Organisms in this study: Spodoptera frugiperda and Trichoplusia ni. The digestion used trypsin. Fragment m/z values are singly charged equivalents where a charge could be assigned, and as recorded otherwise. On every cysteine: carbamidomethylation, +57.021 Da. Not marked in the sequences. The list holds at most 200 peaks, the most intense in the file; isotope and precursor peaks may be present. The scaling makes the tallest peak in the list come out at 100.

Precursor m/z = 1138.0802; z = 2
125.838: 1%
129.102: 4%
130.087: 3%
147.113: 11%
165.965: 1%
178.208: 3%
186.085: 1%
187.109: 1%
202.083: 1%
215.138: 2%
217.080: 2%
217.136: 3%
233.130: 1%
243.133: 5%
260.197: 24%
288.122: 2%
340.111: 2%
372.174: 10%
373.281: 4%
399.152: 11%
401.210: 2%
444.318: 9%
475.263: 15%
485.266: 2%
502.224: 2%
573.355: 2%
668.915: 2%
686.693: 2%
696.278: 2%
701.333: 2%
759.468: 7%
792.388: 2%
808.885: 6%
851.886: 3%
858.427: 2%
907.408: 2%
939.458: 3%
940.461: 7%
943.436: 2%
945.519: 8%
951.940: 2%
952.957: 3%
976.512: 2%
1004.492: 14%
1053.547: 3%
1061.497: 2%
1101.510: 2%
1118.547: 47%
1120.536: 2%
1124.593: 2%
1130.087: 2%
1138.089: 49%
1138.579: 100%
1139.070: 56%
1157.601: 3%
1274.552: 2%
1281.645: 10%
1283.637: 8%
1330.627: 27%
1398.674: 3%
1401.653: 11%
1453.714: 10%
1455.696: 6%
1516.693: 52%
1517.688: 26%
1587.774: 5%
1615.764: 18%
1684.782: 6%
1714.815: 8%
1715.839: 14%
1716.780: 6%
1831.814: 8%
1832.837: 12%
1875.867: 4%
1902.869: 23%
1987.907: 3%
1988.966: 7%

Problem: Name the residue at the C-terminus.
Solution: That is lysine (K).

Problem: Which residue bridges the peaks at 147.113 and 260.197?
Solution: Taking the difference yields 113.084, in agreement with leucine or isoleucine (L/I), residue mass 113.084.

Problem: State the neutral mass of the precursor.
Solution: From (m/z − 1.00728) × 2 we get 2274.146 Da.

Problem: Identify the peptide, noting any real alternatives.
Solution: LEEIYRAENPDADVSEAILK
Assignment confidence: 99%

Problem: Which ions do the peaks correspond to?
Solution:
mz,ion
129.102,y1-H2O
130.087,y1-NH3
147.113,y1
187.109,int VS
215.138,a2
217.080,int SE
243.133,b2
260.197,y2
372.174,b3
373.281,y3
399.152,int PDAD
444.318,y4
485.266,b4
573.355,y5
701.333,b12++
759.468,y7
851.886,b15++
858.427,b7-NH3
907.408,b16-H2O++
943.436,b17-NH3++
945.519,y9
951.940,b17++
976.512,a8
1004.492,b8
1101.510,b9-NH3
1118.547,b9
1157.601,y11
1330.627,b11
1401.653,b12
1453.714,y14-H2O
1516.693,b13
1517.688,b13 13C
1615.764,b14
1684.782,b15-H2O
1831.814,b16
1902.869,b17

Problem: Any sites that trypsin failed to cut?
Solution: 1, after R6.

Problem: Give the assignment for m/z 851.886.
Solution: The peak at m/z 851.886 is assigned to b15++, which represents the first 15 residues (LEEIYRAENPDADVS), charge 2+.

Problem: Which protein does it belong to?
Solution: Uncharacterized protein LOC113505135 (LOC113505135, A0A7E5WSA1, Trichoplusia ni), residues 362 to 381.